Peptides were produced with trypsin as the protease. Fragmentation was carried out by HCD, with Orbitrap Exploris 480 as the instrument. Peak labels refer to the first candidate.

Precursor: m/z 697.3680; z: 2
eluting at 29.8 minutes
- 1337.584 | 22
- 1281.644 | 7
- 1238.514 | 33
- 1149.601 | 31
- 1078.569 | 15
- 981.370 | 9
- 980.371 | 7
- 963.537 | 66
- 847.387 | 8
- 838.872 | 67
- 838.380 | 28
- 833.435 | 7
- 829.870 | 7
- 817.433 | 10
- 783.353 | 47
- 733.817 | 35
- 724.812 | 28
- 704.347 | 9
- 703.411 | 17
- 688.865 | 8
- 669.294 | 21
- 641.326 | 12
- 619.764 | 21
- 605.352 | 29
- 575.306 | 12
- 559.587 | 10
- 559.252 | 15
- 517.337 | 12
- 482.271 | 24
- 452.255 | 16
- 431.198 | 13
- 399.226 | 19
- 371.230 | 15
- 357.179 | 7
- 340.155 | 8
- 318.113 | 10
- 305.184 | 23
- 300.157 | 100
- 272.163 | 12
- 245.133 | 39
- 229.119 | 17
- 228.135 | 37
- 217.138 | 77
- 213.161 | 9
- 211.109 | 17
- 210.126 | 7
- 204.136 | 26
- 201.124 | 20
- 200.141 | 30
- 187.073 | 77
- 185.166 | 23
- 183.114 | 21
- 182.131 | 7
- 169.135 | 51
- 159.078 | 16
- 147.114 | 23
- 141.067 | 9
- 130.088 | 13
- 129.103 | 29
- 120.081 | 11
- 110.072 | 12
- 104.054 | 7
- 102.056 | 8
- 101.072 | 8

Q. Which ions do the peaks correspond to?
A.
Imm-E: 102.056
Imm-M: 104.054
y1-H2O: 129.103
y1-NH3: 130.088
y1: 147.114
a2: 217.138
b2: 245.133
internal-MAD: 318.113
y3-H2O: 371.230
b4: 431.198
y7²⁺: 482.271
y4: 517.337
b9-NH3²⁺: 559.252
y9²⁺: 575.306
y5: 703.411
internal-PYWKE: 704.347
internal-PYWKEL: 817.433
y7: 963.537
y8: 1078.569
y9: 1149.601

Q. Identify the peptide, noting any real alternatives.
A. LMADPYWKELK [near certain, 99%]

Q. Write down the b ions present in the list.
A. b2 and b4.

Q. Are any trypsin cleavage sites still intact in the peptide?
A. It contains 1, located after K8.

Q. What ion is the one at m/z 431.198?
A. You are looking at b4 at m/z 431.198, which corresponds to the first 4 residues (LMAD), charge 1+.

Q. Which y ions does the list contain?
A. y1, y4, y5, y7, y8 and y9.